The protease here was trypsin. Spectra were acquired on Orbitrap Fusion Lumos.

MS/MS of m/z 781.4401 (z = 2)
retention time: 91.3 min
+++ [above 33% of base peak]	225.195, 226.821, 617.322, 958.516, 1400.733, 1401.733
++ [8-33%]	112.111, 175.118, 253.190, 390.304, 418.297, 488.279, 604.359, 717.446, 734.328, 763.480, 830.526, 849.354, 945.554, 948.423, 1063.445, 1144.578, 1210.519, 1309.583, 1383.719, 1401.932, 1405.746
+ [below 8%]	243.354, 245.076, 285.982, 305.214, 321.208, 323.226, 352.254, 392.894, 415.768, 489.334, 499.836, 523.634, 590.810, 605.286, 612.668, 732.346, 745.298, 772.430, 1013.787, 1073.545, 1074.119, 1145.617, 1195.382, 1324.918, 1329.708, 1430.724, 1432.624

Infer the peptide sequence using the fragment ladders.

In neutral form, the 2+ precursor at m/z 781.4401 has a mass of 1560.866 Da.

y ladder from the C-terminus, baseline water + proton = 19.018:
y1 175.118: +156.100 = R
y? 488.279: +313.161 = residues not identified by this step
y? 617.322: +129.043 = E
y? 732.346: +115.024 = D
y? 958.516: +226.170 = possibly L/I + L/I
y? 1073.545: +115.029 = D
y? 1144.578: +71.033 = A
Intact peptide (MH+) less the final y ion: 417.29 = L/I with the terminal +304.21

b series, read from the N-terminus, starting from a proton (1.007):
b1 418.297: +417.290 = L/I with the terminal +304.21
b2 489.334: +71.037 = A
b3 604.359: +115.025 = D
b4 717.446: +113.087 = L/I
b5 830.526: +113.080 = L/I
b6 945.554: +115.028 = D

Partial sequence: [+304.2071]-LADLLDE{313.161}R. L = Leu or Ile.

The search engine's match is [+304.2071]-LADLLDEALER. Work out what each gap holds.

313.161 Da is ALE, whose residues add up to 313.164.
Calculated mass 1560.868 Da; observed 1560.866 Da.

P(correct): 0.99
Peaks accounted for:
617.322 y5
958.516 y8
1144.578 y10
418.297 b1
604.359 b3
175.118 y1
945.554 b6
488.279 y4
717.446 b4
830.526 b5
390.304 a1
489.334 b2
772.430 p-H2O(2+)
732.346 y6
305.214 whole tag
1073.545 y9